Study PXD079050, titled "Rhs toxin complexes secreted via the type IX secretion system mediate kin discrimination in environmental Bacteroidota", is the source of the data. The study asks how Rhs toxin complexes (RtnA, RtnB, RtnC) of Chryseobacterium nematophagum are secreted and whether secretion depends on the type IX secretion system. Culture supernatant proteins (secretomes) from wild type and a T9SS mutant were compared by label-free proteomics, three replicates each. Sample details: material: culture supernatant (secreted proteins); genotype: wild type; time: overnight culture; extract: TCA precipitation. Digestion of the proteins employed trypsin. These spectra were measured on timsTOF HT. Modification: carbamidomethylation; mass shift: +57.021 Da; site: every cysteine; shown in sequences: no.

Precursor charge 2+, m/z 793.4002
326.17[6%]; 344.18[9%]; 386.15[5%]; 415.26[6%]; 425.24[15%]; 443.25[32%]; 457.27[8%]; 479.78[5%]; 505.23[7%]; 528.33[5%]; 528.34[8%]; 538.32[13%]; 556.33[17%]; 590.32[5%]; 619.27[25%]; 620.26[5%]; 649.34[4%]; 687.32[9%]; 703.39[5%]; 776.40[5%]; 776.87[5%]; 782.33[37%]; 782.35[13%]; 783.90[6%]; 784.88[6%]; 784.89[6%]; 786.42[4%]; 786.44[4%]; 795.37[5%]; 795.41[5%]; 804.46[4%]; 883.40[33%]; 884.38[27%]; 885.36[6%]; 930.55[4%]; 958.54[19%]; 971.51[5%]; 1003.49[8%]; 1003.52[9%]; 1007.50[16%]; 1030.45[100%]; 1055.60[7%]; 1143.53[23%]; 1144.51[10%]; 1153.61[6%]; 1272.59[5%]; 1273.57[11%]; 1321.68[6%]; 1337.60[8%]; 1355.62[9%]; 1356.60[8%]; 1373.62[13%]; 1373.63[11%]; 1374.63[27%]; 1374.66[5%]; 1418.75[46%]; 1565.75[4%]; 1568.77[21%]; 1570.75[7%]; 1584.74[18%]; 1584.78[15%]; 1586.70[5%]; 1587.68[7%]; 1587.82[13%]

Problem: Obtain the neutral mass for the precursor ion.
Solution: Neutral mass = 2 × (m/z − 1.00728) = 1584.786 Da.

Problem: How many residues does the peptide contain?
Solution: It has 13 residues.

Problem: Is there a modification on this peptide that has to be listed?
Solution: No, nothing to report.

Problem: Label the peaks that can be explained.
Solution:
y5	619.27
y6 +Y	782.35
y7 +T	883.40
y8 +F	1030.45
y9 +I	1143.53
y10 +E	1272.59
y11 +T	1373.63
y11^2	687.32
b4	443.25
b5 +I	556.33
b6 +F	703.39
b7 +T	804.46
y11-H2O	1355.62
y11-NH3	1356.60
b4-H2O	425.24
b5-H2O	538.32
b7-H2O	786.44
a4	415.26
a5	528.34
precursor-NH3^2	784.88
internal ITE-H2O	326.17
internal ITE	344.18

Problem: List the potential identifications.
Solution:
  VITEIFTYDSQNR - very high

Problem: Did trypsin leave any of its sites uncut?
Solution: None.